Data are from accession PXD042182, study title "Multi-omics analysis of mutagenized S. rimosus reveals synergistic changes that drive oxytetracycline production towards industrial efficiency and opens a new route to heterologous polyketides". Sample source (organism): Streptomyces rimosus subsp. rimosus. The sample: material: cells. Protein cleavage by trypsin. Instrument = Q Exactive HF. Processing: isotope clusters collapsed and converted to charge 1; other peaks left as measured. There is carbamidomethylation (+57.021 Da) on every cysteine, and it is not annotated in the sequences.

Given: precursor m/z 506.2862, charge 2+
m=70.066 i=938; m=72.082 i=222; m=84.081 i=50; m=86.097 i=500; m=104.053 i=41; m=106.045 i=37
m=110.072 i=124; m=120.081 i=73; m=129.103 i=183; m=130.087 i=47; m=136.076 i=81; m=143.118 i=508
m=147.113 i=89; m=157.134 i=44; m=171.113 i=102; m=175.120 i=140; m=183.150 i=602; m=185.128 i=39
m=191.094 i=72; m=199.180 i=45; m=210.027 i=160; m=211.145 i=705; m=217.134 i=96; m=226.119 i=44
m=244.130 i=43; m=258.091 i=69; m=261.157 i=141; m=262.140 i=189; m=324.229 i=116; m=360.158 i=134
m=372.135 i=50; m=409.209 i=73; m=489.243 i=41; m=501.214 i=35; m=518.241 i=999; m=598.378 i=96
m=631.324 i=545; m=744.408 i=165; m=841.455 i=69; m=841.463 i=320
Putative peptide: GIPLLPCNK
Probability correct: 0.99
Elemental formula: C45H78N12O12S
Mass error: -0.4 ppm
Intensity explained: 77%
Source protein: Major membrane protein I (mmpI3, A0ABY3YTV6)
Residues whose order the peaks leave open: G1-I2, P6-C7
Peak identities: 70.066 [imm P]; 84.081 [imm K-NH3]; 86.097 [imm L/I]; 129.103 [y1-H2O]; 130.087 [y1-NH3]; 143.118 [a2]; 147.113 [y1]; 171.113 [b2]; 183.150 [int IP-CO]; 211.145 [int IP]; 244.130 [y2-NH3]; 258.091 [int PC]; 261.157 [y2]; 324.229 [int IPL]; 372.135 [int PCN]; 501.214 [y4-NH3]; 518.241 [y4]; 631.324 [y5]; 744.408 [y6]; 841.463 [y7]